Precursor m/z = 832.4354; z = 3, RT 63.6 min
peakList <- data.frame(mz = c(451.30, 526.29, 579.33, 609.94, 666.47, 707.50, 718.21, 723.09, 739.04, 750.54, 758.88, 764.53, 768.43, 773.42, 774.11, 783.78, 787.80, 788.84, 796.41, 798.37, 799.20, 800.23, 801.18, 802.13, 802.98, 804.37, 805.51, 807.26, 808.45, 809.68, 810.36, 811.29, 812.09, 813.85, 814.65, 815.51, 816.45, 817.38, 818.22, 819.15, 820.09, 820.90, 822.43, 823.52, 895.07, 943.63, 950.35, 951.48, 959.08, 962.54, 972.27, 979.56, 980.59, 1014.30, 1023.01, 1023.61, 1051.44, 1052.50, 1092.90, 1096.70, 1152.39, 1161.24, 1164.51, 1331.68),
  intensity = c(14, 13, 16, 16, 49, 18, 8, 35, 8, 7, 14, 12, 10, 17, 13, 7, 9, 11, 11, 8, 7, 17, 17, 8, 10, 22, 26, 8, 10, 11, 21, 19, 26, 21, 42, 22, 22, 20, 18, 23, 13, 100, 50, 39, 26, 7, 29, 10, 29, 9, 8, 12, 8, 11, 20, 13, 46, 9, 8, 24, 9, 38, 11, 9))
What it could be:
1. QLM(ox)GIHGLIPAAIITQDQQM(ox)ER (99%)
Mods: oxidation on M3 and oxidation on M20
Elemental formula: C106H179N31O34S2
Calculated mass: 2494.2672 Da
Error: +6.9 ppm
Matched intensity: 47%
Bonds covered: 11 of 21
Residues whose order the peaks leave open: Q1-I9, P10-A12
Peak assignments: 451.30 [y3] | 579.33 [y4] | 707.50 [y5] | 822.43 [y6] | 950.35 [y7] | 1051.44 [y8] | 526.29 [y8++] | 1164.51 [y9] | 758.88 [y13++] | 979.56 [b9] | 609.94 [b12++] | 666.47 [b13++] | 723.09 [b14++] | 773.42 [b15++] | 895.07 [b17++] | 959.08 [b18++] | 1023.01 [b19++] | 1096.70 [b20++] | 1161.24 [b21++] | 804.37 [y6-H2O] | 783.78 [y21-H2O+++] | 962.54 [b9-NH3] | 1014.30 [b19-H2O++] | 1331.68 [b13 or y11-NH3] | 951.48 [y7 iso1] | 980.59 [b9 iso1] | 1052.50 [y8 iso1]

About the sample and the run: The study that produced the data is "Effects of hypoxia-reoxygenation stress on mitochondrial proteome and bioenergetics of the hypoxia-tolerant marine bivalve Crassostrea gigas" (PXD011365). The biological source of the sample is Magallana gigas. Conditions of this sample: material: gill mitochondria. Cleaved with trypsin. Fragmentation was carried out by CID. Fragments were measured at unit resolution, so match them within 0.5 m/z.